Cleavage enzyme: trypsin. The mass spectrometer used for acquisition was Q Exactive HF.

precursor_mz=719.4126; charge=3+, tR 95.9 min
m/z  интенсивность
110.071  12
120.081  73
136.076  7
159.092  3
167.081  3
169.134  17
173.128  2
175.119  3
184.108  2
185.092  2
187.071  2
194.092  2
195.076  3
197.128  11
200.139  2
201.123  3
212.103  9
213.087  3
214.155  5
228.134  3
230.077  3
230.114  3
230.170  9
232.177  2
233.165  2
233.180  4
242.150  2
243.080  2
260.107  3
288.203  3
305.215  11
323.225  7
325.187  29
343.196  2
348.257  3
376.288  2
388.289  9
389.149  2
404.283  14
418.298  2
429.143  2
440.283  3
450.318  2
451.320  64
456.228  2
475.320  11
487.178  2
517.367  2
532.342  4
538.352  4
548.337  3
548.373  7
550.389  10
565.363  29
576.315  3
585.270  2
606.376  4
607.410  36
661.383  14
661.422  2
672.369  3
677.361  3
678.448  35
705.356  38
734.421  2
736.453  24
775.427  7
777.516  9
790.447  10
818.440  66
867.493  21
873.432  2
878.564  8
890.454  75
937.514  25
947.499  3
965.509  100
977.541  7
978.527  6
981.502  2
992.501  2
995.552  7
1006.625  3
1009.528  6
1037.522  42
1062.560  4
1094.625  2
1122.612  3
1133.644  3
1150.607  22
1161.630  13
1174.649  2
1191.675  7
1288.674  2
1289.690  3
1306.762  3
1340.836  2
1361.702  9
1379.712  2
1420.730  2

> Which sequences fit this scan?
- (tmtpro)-VAGENDFLQTVINK(tmtpro) (confidence 0.99)

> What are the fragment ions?
immonium F = 120.081; int TV-CO = 173.128; int GE = 187.071; int IN-CO = 200.139; int TV = 201.123; int QT-H2O = 212.103; int LQ-CO = 214.155; int IN = 228.134; int ND = 230.077; int QT = 230.114; int LQ = 242.150; intact tag = 305.215; int LQT-H2O = 325.187; int LQT = 343.196; a1 = 376.288; b1 = 404.283; y1 = 451.320; b2 = 475.320; b3 = 532.342; y2-NH3 = 548.337; y2 = 565.363; b4 = 661.383; y3-NH3 = 661.422; y3 = 678.448; b5 = 775.427; y4 = 777.516; b6-NH3 = 873.432; y5 = 878.564; b6 = 890.454; y6 = 1006.625; a7 = 1009.528; b7 = 1037.522; a8 = 1122.612; b8 = 1150.607; b10-H2O = 1361.702; b10 = 1379.712

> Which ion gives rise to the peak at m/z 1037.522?
mz=1037.522; ion=b7; description=the first 7 residues (VAGENDF), charge 1+

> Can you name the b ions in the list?
b1, b2, b3, b4, b5, b6, b7, b8 and b10.

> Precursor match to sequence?
The expected m/z is 719.4117, making the error +1.2 ppm.